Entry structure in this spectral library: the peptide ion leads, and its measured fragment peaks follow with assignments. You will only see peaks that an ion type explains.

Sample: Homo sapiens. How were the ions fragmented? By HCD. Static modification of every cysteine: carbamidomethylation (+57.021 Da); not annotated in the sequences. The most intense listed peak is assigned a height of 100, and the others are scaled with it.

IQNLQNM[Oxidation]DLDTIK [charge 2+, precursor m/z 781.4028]
242.151 -> 100 (b2);
356.194 -> 84 (b3);
1320.655 -> 75 (y11);
965.463 -> 56 (y8);
1093.524 -> 44 (y9);
225.124 -> 36 (b2-NH3);
1076.503 -> 34 (y9-NH3);
1256.654 -> 32 (y11-CH4SO);
901.470 -> 32 (y8-CH4SO);
1206.617 -> 26 (y10);
476.274 -> 26 (y4);
339.167 -> 24 (b3-NH3);
361.246 -> 24 (y3);
704.391 -> 22 (y6);
589.354 -> 21 (y5);
147.113 -> 21 (y1);
469.278 -> 20 (b4);
200.140 -> 18 (internal NL-CO);
243.109 -> 17 (internal QN);
851.428 -> 16 (y7);
1029.529 -> 15 (y9-CH4SO);
1142.603 -> 12 (y10-CH4SO);
715.852 -> 12 (y12-H2O(2+));
1075.517 -> 12 (y9-H2O);
228.135 -> 11 (internal NL);
260.197 -> 11 (y2);
129.102 -> 9 (y1-H2O);
441.284 -> 5 (a4);
580.312 -> 5 (b5-NH3);
130.087 -> 5 (y1-NH3);
948.439 -> 5 (y8-NH3);
547.267 -> 4 (y9(2+));
772.897 -> 4 (parent-NH3(2+));
1303.629 -> 4 (y11-NH3);
214.156 -> 4 (a2)
Assignment confidence: 99%

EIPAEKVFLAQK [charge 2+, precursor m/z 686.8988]
565.831 -> 100 (y10(2+));
215.139 -> 81 (a2);
129.102 -> 47 (y1-H2O);
1130.659 -> 41 (y10);
606.361 -> 23 (y5);
705.429 -> 22 (y6);
141.102 -> 22 (internal PA-CO);
169.097 -> 19 (internal PA);
962.563 -> 19 (y8);
298.139 -> 19 (internal PAE);
147.113 -> 18 (y1);
120.081 -> 18 (Imm-F);
1033.599 -> 18 (y9);
258.144 -> 15 (y2-NH3);
243.133 -> 14 (b2);
426.235 -> 14 (internal PAEK);
130.086 -> 14 (y1-NH3);
672.369 -> 13 (internal PAEKVF);
517.305 -> 12 (y9(2+));
459.292 -> 11 (y4);
833.525 -> 11 (y7);
525.302 -> 10 (internal PAEKV);
257.160 -> 8 (y2-H2O);
275.170 -> 7 (y2);
225.123 -> 7 (b2-H2O);
417.265 -> 7 (y7(2+));
914.505 -> 6 (b8);
200.103 -> 6 (internal AQ);
668.356 -> 6 (b6)
Assignment confidence: 99%

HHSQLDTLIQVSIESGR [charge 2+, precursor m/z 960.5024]
275.126 -> 100 (b2);
1645.881 -> 41 (y15);
1202.676 -> 29 (y11);
110.072 -> 24 (Imm-H);
951.998 -> 23 (parent-H2O(2+) 13C);
875.460 -> 21 (y8);
648.333 -> 21 (y6);
891.973 -> 20 (y16(2+));
988.545 -> 19 (y9);
1317.705 -> 18 (y12);
951.497 -> 17 (parent-H2O(2+));
319.173 -> 17 (y3);
882.968 -> 14 (y16-H2O(2+));
747.400 -> 13 (y7);
1558.846 -> 11 (y14);
718.328 -> 10 (b6);
1430.790 -> 10 (y13);
1101.628 -> 10 (y10);
247.131 -> 9 (a2);
225.099 -> 9 (internal HS);
448.216 -> 7 (y4);
1628.870 -> 6 (y15-H2O 13C);
1541.830 -> 6 (y14-NH3);
1045.543 -> 6 (b9);
1627.873 -> 6 (y15-H2O);
603.302 -> 6 (b5);
561.300 -> 5 (y5);
932.461 -> 5 (b8);
858.436 -> 5 (y8-NH3);
175.119 -> 4 (y1);
344.148 -> 4 (b3-H2O);
362.157 -> 4 (b3);
575.306 -> 3 (a5);
700.316 -> 3 (b6-H2O);
466.242 -> 3 (internal HSQL);
490.217 -> 3 (b4);
1173.602 -> 3 (b10);
353.157 -> 3 (internal HSQ);
1272.670 -> 3 (b11);
335.147 -> 3 (internal HSQ-H2O);
914.452 -> 3 (b8-H2O);
857.452 -> 3 (y8-H2O);
158.093 -> 2 (y1-NH3);
1540.829 -> 2 (y14-H2O)
Assignment confidence: 99%